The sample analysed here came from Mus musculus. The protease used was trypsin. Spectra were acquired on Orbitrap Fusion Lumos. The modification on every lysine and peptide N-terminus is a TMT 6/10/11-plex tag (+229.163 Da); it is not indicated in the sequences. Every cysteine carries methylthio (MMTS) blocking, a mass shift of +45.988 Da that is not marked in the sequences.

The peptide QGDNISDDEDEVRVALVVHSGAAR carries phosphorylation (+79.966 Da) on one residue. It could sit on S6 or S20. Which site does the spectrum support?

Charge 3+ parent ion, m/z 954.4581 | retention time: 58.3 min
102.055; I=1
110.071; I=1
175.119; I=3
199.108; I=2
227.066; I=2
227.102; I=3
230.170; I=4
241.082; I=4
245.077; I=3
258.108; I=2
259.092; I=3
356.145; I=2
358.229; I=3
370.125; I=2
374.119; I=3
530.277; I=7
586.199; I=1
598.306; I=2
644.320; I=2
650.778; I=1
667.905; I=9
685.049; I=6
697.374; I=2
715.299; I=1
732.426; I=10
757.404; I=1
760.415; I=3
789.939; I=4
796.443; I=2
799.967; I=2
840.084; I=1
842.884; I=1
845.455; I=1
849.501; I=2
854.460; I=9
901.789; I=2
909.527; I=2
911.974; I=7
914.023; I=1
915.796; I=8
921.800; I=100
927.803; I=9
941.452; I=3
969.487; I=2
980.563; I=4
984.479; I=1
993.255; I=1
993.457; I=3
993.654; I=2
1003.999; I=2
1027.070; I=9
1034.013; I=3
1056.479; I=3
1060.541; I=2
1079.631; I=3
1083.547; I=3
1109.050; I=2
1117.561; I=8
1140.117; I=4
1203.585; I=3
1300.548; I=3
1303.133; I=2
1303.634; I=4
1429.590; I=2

What is seen for y13^2 at 667.905, y14^2 at 732.426 and y16^2 at 854.460 fits S6 and does not fit S20. QGDNIS[+79.9663]DDEDEVRVALVVHSGAAR, modified at S6.

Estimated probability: 99%
Fragment matches: 102.055 (immonium E); 110.071 (immonium H); 175.119 (y1); 227.066 (int DE-18); 230.170 (cleaved tag); 245.077 (int DE); 358.229 (b1); 374.119 (int EDE); 530.277 (b3); 598.306 (y6); 644.320 (b4); 667.905 (y13^2); 697.374 (y7); 732.426 (y14^2); 757.404 (b5); 789.939 (y15^2); 796.443 (y8); 842.884 (b13-98^2); 845.455 (y16-18^2); 854.460 (y16^2); 909.527 (y9); 911.974 (y17^2); 921.800 (precursor-98^3); 941.452 (b7-98); 969.487 (y18^2); 980.563 (y10); 984.479 (b16-98^2); 1003.999 (y19-98^2); 1034.013 (b17-98^2); 1056.479 (b8-98); 1060.541 (y20-98^2); 1079.631 (y11); 1083.547 (b18-98^2); 1117.561 (y21-98^2); 1203.585 (y23-98^2); 1300.548 (b10-98); 1429.590 (b11-98)